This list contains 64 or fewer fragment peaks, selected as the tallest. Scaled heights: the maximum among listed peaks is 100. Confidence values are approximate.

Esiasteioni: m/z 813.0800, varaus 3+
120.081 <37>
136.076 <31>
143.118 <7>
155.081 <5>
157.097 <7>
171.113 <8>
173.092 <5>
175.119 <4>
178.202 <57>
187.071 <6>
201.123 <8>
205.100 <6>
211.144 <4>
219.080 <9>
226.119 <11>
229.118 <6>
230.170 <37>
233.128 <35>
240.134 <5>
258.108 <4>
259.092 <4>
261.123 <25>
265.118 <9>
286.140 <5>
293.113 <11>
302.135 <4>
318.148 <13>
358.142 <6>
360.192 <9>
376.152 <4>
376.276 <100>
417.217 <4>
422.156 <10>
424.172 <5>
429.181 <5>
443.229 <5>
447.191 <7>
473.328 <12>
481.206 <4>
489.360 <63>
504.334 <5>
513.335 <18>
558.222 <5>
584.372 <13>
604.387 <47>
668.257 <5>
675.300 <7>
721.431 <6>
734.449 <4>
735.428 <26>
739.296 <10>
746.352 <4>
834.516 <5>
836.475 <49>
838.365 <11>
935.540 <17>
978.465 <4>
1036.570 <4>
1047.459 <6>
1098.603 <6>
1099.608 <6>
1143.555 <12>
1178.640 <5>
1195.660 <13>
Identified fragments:
y1 +K[TMT6plex]: 376.28
y2 +I: 489.36
y3 +D: 604.39
y4 +M: 735.43
y5 +T: 836.48
y6 +V: 935.54
y7 +Y: 1098.60
y8 +P: 1195.66
b2 +YE: 293.11
b3 +E: 422.16
b5 +VM[Oxidation]: 668.26
b6 +A: 739.30
b7 +V: 838.37
y8-NH3: 1178.64
b6-CH4SO: 675.30
a2: 265.12
int AV-CO: 143.12
int AV: 171.11
int VT: 201.12
int M[Oxidation]A: 219.08
int EV: 229.12
int PY-CO: 233.13
int EE: 259.09
int PY: 261.12
int VM[Oxidation]A: 318.15
int EVM[Oxidation]-H2O: 358.14
int PYV: 360.19
int EVM[Oxidation]: 376.15
int VM[Oxidation]AV: 417.22
int EVM[Oxidation]A: 447.19
immonium F: 120.08
immonium Y: 136.08
cleaved tag: 230.17
y7 isotope: 1099.61
Peptide: YEEVM[Oxidation]AVLGSFPYVTMDIK[TMT6plex]
Estimated probability: 99%
Other possibilities: none close
Calculated mass: 2436.2160 Da
Intensity explained: 73%
Protein match: Translocation protein SEC63 homolog (Sec63, Q8VHE0)
Location: 432-450
Organism: Mus musculus
Measured neutral mass: 2436.218 Da

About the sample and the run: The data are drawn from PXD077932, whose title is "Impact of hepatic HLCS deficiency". The sample was sourced from Mus musculus. Recorded for this sample: run type: fraction series; material: liver; genotype: Hlcs floxed; time: 24 h fasted; tmt mix: eGFP-injected control and iCre-injected Hlcs liver knockout; fraction: 6. Cleaved with trypsin. The mass spectrometer used was Orbitrap Fusion Lumos, with HCD as the fragmentation method.